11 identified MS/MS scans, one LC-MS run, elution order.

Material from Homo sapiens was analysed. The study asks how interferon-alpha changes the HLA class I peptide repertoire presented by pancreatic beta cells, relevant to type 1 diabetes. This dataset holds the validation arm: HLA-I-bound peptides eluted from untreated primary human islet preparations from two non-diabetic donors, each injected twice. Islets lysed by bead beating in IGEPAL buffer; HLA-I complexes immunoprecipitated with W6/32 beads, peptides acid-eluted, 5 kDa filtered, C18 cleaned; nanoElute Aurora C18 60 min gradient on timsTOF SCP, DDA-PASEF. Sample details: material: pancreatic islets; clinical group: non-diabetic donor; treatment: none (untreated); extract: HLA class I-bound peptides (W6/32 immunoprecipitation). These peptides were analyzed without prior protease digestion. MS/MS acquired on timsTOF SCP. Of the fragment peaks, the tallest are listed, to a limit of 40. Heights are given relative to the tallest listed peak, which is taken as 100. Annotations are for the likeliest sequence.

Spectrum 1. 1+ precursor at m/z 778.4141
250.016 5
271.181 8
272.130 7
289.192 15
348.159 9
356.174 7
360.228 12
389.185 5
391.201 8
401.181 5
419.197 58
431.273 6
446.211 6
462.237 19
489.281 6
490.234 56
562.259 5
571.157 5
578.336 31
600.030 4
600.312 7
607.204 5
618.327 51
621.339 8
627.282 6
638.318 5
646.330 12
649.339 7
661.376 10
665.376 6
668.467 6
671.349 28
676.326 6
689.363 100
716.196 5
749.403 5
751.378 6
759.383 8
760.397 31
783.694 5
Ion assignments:
| m/z | ion |
|---|---|
| 689.363 | b7 |
| 419.197 | b4 |
| 490.234 | b5 |
| 618.327 | b6 |
| 578.336 | y6 |
| 462.237 | a5 |
| 289.192 | y3 |
| 360.228 | y4 |
| 661.376 | a7 |
| 348.159 | b3 |
| 271.181 | y3-18 |
| 391.201 | a4 |
| 401.181 | b4-18 |
Likeliest peptide: AEFAAKAA
Est. probability: 99%

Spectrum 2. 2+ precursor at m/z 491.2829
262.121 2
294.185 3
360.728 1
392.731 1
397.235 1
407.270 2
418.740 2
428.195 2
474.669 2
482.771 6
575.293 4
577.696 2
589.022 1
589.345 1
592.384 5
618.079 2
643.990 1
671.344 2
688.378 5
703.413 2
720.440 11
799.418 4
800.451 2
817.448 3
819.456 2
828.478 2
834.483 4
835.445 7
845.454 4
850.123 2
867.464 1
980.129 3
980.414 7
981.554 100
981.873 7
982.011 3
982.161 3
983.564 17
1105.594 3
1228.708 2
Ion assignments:
| m/z | ion |
|---|---|
| 981.554 | prec |
| 720.440 | y6 |
| 835.445 | b7 |
| 482.771 | prec-17(2+) |
| 688.378 | b6 |
| 592.384 | y5 |
| 834.483 | y7 |
| 575.293 | b5 |
| 817.448 | b7-18 |
| 294.185 | y2 |
| 262.121 | b2 |
| 671.344 | b6-17 |
| 407.270 | y3 |
| 703.413 | y6-17 |
| 360.728 | y6(2+) |
Likeliest peptide: FNQGKIFK
Est. probability: 99%

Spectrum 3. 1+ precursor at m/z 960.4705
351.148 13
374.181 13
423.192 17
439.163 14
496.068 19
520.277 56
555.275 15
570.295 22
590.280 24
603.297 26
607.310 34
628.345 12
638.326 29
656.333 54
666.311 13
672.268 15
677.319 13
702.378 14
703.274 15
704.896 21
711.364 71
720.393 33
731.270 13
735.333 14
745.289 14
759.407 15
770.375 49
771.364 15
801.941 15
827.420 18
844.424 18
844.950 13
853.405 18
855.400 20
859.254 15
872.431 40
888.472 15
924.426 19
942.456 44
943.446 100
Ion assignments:
| m/z | ion |
|---|---|
| 943.446 | prec-17 |
| 520.277 | y5 |
| 656.333 | b6 |
| 770.375 | b7 |
| 942.456 | prec-18 |
| 607.310 | y6 |
| 720.393 | y7 |
| 638.326 | b6-18 |
| 590.280 | y6-17 |
| 853.405 | b8-18 |
| 423.192 | b4-18 |
| 702.378 | y7-18 |
| 628.345 | a6 |
Likeliest peptide: (-17.03)-QELSKSNTA
Est. probability: 99%

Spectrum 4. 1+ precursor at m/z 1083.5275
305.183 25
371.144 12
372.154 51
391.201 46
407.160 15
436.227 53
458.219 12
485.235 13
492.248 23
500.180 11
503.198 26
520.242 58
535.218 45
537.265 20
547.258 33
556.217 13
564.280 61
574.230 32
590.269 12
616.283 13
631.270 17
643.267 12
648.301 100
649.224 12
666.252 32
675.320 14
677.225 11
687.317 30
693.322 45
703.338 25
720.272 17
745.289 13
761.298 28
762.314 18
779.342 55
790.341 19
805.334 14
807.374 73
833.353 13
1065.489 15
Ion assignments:
| m/z | ion |
|---|---|
| 648.301 | b5 |
| 807.374 | y7 |
| 564.280 | y5 |
| 520.242 | b4 |
| 779.342 | b6 |
| 436.227 | y4 |
| 372.154 | internal-NEQ |
| 391.201 | b3 |
| 693.322 | y6 |
| 535.218 | internal-YNEQ |
| 547.258 | y5-17 |
| 503.198 | internal-NEQM |
| 305.183 | y3 |
| 492.248 | a4 |
| 790.341 | y7-17 |
| 762.314 | b6-17 |
| 631.270 | b5-17 |
| 1065.489 | prec-18 |
| 407.160 | internal-YNE |
| 675.320 | y6-18 |
| 833.353 | b7-17 |
Likeliest peptide: IYNEQMASK
Est. probability: 99%

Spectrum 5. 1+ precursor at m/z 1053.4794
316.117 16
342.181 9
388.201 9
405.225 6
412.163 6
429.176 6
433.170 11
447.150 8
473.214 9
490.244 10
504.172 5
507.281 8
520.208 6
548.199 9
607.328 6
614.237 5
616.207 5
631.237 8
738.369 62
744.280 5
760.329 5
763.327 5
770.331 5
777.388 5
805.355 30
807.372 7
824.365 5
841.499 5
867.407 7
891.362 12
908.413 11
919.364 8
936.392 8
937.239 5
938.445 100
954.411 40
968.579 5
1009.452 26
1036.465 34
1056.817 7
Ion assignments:
| m/z | ion |
|---|---|
| 938.445 | y8 |
| 738.369 | y6 |
| 1036.465 | prec-17 |
| 805.355 | b7 |
| 316.117 | b3 |
| 433.170 | internal-AEMT |
| 490.244 | internal-MTTR |
| 548.199 | b5 |
| 447.150 | b4 |
| 919.364 | b8-17 |
| 936.392 | b8 |
| 631.237 | b6-18 |
| 867.407 | y7 |
| 607.328 | y5 |
| 405.225 | y3 |
| 520.208 | a5 |
Likeliest peptide: DAEMTTRMV
Est. probability: 99%

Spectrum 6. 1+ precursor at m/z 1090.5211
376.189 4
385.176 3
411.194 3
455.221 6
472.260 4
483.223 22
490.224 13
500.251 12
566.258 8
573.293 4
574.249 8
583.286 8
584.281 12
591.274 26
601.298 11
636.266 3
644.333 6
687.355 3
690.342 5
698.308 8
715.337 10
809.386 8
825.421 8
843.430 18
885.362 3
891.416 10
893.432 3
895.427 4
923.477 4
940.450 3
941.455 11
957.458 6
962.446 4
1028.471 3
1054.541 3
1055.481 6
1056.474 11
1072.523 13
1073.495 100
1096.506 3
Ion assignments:
| m/z | ion |
|---|---|
| 1073.495 | prec-17 |
| 591.274 | y5 |
| 483.223 | b5-17 |
| 843.430 | b8 |
| 490.224 | y4 |
| 1072.523 | prec-18 |
| 500.251 | b5 |
| 601.298 | b6 |
| 715.337 | b7 |
| 891.416 | y8 |
| 574.249 | y5-17 |
| 698.308 | b7-17 |
| 825.421 | b8-18 |
| 583.286 | b6-18 |
| 957.458 | b9 |
| 690.342 | y6 |
| 962.446 | y9 |
| 573.293 | a6 |
| 376.189 | y3 |
| 940.450 | b9-17 |
Likeliest peptide: QASNVTNKND
Est. probability: 99%

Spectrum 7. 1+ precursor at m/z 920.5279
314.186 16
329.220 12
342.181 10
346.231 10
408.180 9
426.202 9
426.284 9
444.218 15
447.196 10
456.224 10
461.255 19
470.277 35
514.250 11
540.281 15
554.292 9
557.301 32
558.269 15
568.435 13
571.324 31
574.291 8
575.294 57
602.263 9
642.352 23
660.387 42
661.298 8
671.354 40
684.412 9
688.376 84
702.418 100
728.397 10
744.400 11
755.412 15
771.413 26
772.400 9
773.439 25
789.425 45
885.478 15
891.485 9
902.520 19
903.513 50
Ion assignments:
| m/z | ion |
|---|---|
| 702.418 | y7 |
| 688.376 | b7 |
| 575.294 | b6 |
| 903.513 | prec-17 |
| 789.425 | b8 |
| 660.387 | a7 |
| 671.354 | b7-17 |
| 557.301 | b6-18 |
| 771.413 | b8-18 |
| 773.439 | y8 |
| 902.520 | prec-18 |
| 461.255 | b5 |
| 314.186 | internal-AKGG |
| 558.269 | b6-17 |
| 444.218 | b5-17 |
| 346.231 | y3 |
| 342.181 | internal-GGNL |
| 772.400 | b8-17 |
| 684.412 | y7-18 |
Likeliest peptide: FAKGGNLTL
Est. probability: 99%

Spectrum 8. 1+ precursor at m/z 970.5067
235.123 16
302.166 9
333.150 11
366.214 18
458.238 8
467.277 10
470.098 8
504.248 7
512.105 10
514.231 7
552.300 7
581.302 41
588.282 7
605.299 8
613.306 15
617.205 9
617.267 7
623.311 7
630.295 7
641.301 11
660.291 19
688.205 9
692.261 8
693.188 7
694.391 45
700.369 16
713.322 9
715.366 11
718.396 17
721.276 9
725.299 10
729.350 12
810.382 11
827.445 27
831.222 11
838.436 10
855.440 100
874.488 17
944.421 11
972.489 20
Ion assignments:
| m/z | ion |
|---|---|
| 855.440 | b8 |
| 694.391 | y7 |
| 581.302 | y6 |
| 827.445 | a8 |
| 366.214 | y3 |
| 718.396 | b7 |
| 700.369 | b7-18 |
| 235.123 | y2-18 |
| 467.277 | y4 |
| 605.299 | b6 |
| 504.248 | b5 |
Likeliest peptide: FEIGGTIHP
Est. probability: 99%

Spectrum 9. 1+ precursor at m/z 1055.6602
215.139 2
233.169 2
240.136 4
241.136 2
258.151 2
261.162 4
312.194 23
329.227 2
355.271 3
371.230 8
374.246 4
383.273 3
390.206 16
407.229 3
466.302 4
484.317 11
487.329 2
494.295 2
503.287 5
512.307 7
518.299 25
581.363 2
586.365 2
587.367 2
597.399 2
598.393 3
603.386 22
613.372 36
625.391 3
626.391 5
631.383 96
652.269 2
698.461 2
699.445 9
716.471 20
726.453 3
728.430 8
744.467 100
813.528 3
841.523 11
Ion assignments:
| m/z | ion |
|---|---|
| 744.467 | b6 |
| 631.383 | b5 |
| 613.372 | b5-18 |
| 518.299 | b4 |
| 312.194 | y3 |
| 603.386 | a5 |
| 716.471 | a6 |
| 390.206 | b3 |
| 841.523 | b7 |
| 484.317 | internal-LEKL |
| 371.230 | internal-LEK |
| 261.162 | b2 |
| 240.136 | internal-EK-18 |
| 726.453 | b6-18 |
| 813.528 | a7 |
| 355.271 | internal-KLL |
| 258.151 | internal-EK |
| 215.139 | y2 |
| 233.169 | a2 |
Likeliest peptide: FLEKLLPPV
Est. probability: 99%

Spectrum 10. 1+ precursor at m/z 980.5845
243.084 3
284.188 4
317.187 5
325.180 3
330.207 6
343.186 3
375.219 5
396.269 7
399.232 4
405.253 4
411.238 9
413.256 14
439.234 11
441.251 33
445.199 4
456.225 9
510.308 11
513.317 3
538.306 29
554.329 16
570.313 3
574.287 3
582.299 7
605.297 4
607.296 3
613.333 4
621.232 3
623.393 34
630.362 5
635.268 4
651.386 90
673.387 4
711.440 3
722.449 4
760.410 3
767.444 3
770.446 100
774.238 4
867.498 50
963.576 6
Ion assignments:
| m/z | ion |
|---|---|
| 770.446 | y7 |
| 651.386 | b6 |
| 867.498 | y8 |
| 623.393 | a6 |
| 441.251 | internal-PPFV |
| 538.306 | internal-PPPFV |
| 439.234 | internal-PPPF |
| 330.207 | y3 |
| 963.576 | prec-17 |
| 673.387 | y6 |
| 405.253 | b4 |
Likeliest peptide: LPPPFVPTL
Est. probability: 85%
Alternative assignments: LPPPTSKGLA, probability 10%

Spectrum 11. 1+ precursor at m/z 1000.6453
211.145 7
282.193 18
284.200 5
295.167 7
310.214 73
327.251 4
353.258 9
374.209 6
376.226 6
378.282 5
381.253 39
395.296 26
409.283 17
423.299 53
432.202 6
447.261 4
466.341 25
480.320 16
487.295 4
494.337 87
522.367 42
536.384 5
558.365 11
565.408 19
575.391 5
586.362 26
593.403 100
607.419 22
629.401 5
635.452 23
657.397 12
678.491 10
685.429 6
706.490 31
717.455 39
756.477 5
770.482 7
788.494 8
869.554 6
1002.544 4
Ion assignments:
| m/z | ion |
|---|---|
| 593.403 | b6 |
| 494.337 | b5 |
| 310.214 | internal-PLV |
| 423.299 | internal-PLVI |
| 717.455 | y6 |
| 381.253 | b4 |
| 706.490 | b7 |
| 586.362 | internal-PLVIY |
| 466.341 | a5 |
| 565.408 | a6 |
| 678.491 | a7 |
| 353.258 | a4 |
| 788.494 | y7 |
| 295.167 | y2 |
| 211.145 | internal-PL |
| 376.226 | internal-VIY |
| 869.554 | b8 |
| 284.200 | b3 |
| 575.391 | b6-18 |
Likeliest peptide: VLAPLVIYL
Est. probability: 99%